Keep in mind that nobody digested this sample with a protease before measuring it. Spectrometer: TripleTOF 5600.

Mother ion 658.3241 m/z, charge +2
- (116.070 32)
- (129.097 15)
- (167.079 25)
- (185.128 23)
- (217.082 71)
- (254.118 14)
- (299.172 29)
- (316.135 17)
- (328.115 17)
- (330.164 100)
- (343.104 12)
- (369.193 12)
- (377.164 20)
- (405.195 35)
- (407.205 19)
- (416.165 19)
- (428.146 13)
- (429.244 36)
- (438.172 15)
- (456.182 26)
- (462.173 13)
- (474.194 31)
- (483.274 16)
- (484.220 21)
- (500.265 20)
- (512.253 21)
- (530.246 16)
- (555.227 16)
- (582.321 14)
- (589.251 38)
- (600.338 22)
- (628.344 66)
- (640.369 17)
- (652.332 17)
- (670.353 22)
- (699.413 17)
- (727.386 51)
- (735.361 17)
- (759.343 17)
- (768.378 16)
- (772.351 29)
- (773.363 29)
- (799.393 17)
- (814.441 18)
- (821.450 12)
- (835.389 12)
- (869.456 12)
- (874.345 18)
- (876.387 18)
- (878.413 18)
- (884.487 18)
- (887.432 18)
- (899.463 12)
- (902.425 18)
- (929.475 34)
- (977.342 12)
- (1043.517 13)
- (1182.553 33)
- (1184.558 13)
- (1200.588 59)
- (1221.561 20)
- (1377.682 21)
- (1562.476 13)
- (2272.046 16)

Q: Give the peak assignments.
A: 116.070 is y(1)+ | 589.251 is y(6)+ | 759.343 is y(8)+ | 887.432 is y(9)+ | 217.082 is b(2)+ | 330.164 is b(3)+ | 429.244 is b(4)+ | 628.344 is b(6)+ | 727.386 is b(7)+ | 814.441 is b(8)+ | 929.475 is b(9)+ | 1200.588 is b(12)+ | 369.193 is y(4)-H2O+ | 484.220 is y(5)-H2O+ | 1182.553 is b(12)-H2O+ | 600.338 is a(6)+ | 699.413 is a(7)+ | 299.172 is internal-VQA

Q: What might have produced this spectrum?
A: SELVQAVSDPSSP, confident, 99%

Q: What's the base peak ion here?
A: The m/z 330.164 peak is b(3)+, meaning the first 3 residues (SEL), charge 1+.

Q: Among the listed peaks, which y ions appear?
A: y1, y6, y8 and y9.

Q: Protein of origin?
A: Tripeptidyl-peptidase 1 (TPP1, O14773), residues 62 to 74.

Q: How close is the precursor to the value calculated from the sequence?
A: Calc. m/z 658.3224, error +2.5 ppm.